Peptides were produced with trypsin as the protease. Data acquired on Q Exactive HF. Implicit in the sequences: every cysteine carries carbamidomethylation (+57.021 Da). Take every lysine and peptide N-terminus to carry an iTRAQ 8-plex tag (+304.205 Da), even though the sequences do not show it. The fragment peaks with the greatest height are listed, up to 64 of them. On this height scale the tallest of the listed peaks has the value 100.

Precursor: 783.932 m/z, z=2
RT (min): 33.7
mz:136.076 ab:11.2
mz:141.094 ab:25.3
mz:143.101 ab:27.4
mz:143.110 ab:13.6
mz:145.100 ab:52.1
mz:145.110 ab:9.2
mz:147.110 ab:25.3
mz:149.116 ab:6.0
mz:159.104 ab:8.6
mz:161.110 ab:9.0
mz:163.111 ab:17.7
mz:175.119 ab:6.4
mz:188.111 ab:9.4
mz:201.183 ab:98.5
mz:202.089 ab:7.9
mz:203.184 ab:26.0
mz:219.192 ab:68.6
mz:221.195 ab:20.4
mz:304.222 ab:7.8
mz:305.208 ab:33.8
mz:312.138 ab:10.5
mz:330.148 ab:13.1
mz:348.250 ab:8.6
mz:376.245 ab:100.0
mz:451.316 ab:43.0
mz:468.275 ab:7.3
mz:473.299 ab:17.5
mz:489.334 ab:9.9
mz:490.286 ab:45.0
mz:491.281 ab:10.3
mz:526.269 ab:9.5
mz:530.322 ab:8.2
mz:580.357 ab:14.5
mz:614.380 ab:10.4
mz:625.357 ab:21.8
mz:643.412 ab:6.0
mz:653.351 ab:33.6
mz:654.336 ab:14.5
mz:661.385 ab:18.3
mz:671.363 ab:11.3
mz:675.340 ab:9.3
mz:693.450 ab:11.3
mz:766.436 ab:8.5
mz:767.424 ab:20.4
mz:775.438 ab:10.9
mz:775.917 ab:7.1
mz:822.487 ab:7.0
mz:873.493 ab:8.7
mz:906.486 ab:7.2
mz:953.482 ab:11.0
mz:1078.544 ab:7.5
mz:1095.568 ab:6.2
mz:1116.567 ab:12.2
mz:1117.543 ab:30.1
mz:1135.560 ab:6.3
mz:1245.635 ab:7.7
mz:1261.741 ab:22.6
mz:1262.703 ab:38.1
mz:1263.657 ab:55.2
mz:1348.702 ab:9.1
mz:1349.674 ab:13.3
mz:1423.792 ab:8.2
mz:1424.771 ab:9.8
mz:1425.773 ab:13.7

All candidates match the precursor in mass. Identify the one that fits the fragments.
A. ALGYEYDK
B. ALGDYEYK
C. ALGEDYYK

Choice B, ALGDYEYK.

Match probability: 0.95
Ion assignments: 451.316: y_1 +K | 614.380: y_2 +Y | 906.486: y_4 +YE | 1078.544: y_6 +GD | 376.245: b_1 +A | 489.334: b_2 +L | 661.385: b_4 +GD | 953.482: b_6 +YE | 1116.567: b_7 +Y | 348.250: a_1 | 136.076: imm Y